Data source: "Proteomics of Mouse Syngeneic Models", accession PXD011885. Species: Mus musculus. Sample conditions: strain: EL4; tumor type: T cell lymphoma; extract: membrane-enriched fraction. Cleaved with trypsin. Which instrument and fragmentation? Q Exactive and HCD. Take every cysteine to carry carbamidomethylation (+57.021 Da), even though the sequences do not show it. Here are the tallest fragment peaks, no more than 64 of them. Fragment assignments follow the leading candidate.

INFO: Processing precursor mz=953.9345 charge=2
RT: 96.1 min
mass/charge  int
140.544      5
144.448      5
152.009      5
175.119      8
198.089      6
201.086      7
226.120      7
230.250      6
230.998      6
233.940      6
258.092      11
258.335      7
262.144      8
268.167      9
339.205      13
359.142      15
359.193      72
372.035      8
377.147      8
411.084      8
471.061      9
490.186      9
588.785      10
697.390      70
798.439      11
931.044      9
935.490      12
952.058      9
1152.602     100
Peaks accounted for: y2 262.144, y3 359.193, y6 697.390, y7 798.439, y10 1152.602, b4 377.147, b3-H2O 258.092, b4-H2O 359.142, b5-H2O 490.186, int PQ 226.120, int PQL 339.205
Proposed peptides:
  GSMTMSCPWATPQLPDK: 90%
Molecular formula: C81H127N21O26S3
Theoretical neutral mass: 1905.8423 Da
Matched intensity: 71%
Bond coverage: 6 of 16
Protein: Monofunctional C1-tetrahydrofolate synthase, mitochondrial (Mthfd1l, Q3V3R1)
Protein positions: 243-259
Species: Mus musculus
Observed mass: 1905.854 Da
Order not fixed by the main ion series: G1-T4, M5-C7, P8-A10, P12-L14, D16-K17